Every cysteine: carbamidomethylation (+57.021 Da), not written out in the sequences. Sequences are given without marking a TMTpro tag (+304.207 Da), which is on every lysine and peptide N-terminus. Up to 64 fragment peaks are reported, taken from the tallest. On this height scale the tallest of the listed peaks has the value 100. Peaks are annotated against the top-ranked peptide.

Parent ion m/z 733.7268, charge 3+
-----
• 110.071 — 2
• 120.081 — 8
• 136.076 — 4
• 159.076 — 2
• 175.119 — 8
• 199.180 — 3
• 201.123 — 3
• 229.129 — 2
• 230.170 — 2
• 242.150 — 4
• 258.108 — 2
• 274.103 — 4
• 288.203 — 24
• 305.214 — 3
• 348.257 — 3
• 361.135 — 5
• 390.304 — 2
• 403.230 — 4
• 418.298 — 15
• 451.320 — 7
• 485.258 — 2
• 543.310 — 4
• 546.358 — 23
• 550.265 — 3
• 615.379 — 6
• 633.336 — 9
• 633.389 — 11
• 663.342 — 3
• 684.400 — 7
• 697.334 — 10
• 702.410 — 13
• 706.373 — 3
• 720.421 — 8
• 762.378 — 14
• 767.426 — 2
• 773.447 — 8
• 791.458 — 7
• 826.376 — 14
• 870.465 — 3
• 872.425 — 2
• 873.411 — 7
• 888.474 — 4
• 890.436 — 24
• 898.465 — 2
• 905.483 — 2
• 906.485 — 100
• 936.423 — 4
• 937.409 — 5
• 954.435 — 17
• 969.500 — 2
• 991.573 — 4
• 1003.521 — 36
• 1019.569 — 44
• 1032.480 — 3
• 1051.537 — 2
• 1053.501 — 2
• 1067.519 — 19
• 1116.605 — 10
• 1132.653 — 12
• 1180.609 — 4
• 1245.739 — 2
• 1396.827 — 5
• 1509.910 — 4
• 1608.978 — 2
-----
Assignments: 906.485 is b6, 1019.569 is b7, 1003.521 is y8-CH4SO, 890.436 is y7-CH4SO, 288.203 is y2, 546.358 is b2, 1067.519 is y8, 954.435 is y7, 418.298 is b1, 826.376 is y6, 762.378 is y6-CH4SO, 702.410 is b4-H2O, 1132.653 is b8, 633.389 is b3, 697.334 is y5, 1116.605 is y9-CH4SO, 633.336 is y5-CH4SO, 175.119 is y1, 120.081 is F immonium, 773.447 is b5-H2O, 720.421 is b4, 791.458 is b5, 615.379 is b3-H2O, 937.409 is y7-NH3, 361.135 is internal SSAD, 1180.609 is y9, 274.103 is internal SAD, 888.474 is b6-H2O, 242.150 is internal IQ, 991.573 is a7, 936.423 is y7-H2O, 403.230 is y3, 305.214 is cleaved tag, 550.265 is y4, 390.304 is a1, 258.108 is internal QE, 1245.739 is b9, 159.076 is internal SA
Peptide call: IQSSADLIIQEFM[Oxidation]DLR (confidence 0.99)
Modifications: oxidation on M13; Monoisotopic mass: 2198.1578 Da; Explained intensity: 85%; Source protein: Dystonin (Dst, A0A8I5ZQD4); Residues: 1566-1581; Observed mass: 2198.159 Da; Residues whose order the peaks leave open: none

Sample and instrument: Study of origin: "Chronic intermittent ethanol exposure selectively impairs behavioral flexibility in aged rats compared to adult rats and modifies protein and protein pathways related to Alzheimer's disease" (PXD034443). The analysed material came from Rattus norvegicus. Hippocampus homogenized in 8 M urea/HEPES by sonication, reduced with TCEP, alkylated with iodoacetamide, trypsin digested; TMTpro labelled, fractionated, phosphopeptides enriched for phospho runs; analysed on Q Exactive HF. Recorded for this sample: material: hippocampus; time: aged (70 weeks old at start); tmt mix: ethanol gavage and water gavage rats; fraction: 24. Protease used: trypsin. MS instrument: Q Exactive HF.